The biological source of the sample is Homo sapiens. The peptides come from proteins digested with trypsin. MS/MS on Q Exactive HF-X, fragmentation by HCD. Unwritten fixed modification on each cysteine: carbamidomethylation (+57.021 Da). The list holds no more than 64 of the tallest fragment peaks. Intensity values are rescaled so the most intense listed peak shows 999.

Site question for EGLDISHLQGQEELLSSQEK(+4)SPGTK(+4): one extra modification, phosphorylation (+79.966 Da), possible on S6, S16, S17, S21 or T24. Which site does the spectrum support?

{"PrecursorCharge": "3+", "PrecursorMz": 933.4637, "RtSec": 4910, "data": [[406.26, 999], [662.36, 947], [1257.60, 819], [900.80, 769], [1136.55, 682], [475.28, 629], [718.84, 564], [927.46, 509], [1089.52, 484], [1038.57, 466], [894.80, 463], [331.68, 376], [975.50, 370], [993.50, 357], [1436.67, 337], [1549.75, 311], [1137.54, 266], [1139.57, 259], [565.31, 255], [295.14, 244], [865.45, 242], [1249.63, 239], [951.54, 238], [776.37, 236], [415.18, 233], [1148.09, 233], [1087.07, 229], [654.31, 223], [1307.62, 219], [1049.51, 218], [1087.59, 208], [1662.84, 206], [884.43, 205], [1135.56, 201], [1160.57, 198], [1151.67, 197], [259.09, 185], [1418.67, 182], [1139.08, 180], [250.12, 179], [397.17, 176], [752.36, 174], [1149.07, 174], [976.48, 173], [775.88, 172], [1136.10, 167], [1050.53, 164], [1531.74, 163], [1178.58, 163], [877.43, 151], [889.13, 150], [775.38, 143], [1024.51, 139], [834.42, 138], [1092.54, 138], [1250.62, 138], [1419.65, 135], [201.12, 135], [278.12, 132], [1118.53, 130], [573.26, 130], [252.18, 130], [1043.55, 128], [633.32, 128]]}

y2 at 252.18 and y4 at 406.26: consistent with S21, not with T24. ion(s): y5 at 573.26 and y7 at 834.42 | fits: S21 | does not fit: S17. Ion evidence (y5 at 573.26, y7 at 834.42 and y9 at 1049.51) fits S21, not S16. The modification lies on S21, hence EGLDISHLQGQEELLSSQEK(+4)S(ph)PGTK(+4).

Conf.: 0.99
Assignments: 406.26: y4, 900.80: precursor-H3PO4+++, 1136.55: y10, 475.28: y5-H3PO4, 718.84: b13++, 927.46: precursor-H2O+++, 1038.57: y10-H3PO4, 975.50: b9-H2O, 993.50: b9, 1436.67: b13, 1549.75: b14, 865.45: b8, 1249.63: y11, 951.54: y9-H3PO4, 776.37: b14++ 2nd isotope, 415.18: b4, 1148.09: b21-H3PO4++, 1087.07: y20-H3PO4++, 654.31: b12++, 1307.62: b12, 1049.51: y9, 1662.84: b15, 1160.57: b11-H2O, 1151.67: y11-H3PO4, 259.09: int EE, 1418.67: b13-H2O, 397.17: b4-H2O, 752.36: b7, 976.48: b9-NH3, 775.88: b14++ isotope, 1050.53: b10, 1531.74: b14-H2O, 1178.58: b11, 775.38: b14++, 834.42: y7, 1092.54: y19++, 1419.65: b13-NH3, 201.12: int IS, 1118.53: y10-H2O, 573.26: y5, 252.18: y2, 1043.55: y19-H3PO4++